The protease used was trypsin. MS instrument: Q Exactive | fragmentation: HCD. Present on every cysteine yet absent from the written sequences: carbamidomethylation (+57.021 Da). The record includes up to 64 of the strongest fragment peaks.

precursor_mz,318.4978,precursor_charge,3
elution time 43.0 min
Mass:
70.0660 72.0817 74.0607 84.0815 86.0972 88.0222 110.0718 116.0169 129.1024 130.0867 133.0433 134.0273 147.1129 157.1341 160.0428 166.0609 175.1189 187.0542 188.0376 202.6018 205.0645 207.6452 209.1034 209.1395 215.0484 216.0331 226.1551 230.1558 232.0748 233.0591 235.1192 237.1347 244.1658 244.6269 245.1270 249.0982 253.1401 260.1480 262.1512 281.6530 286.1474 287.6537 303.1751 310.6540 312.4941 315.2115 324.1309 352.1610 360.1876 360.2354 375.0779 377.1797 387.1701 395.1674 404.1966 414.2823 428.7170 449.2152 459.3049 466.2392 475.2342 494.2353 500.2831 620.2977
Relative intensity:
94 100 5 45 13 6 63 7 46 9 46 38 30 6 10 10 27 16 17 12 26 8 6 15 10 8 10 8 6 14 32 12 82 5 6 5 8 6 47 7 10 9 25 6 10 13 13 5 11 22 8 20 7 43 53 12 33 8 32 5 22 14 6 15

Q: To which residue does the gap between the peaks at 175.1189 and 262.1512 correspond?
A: They sit 87.0323 apart, and that matches serine (S) (residue mass 87.0320).

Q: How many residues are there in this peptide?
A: 8 residues.

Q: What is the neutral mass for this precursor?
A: 952.472 Da, calculated as (m/z − 1.00728) × 3.

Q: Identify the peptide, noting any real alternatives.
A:
1) PHVDKDSR (confidence 0.99)

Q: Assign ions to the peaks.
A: 175.1189 (y1) | 262.1512 (y2) | 377.1797 (y3) | 253.1401 (y4^2+) | 620.2977 (y5) | 310.6540 (y5^2+) | 360.1876 (y6^2+) | 428.7170 (y7^2+) | 286.1474 (y7^3+) | 235.1192 (b2) | 449.2152 (b4) | 245.1270 (y2-NH3) | 244.6269 (y4-NH3^2+) | 312.4941 (precursor-H2O^3+) | 352.1610 (HVD internal) | 70.0660 (immonium P) | 72.0817 (immonium V) | 84.0815 (immonium K-NH3) | 110.0718 (immonium H)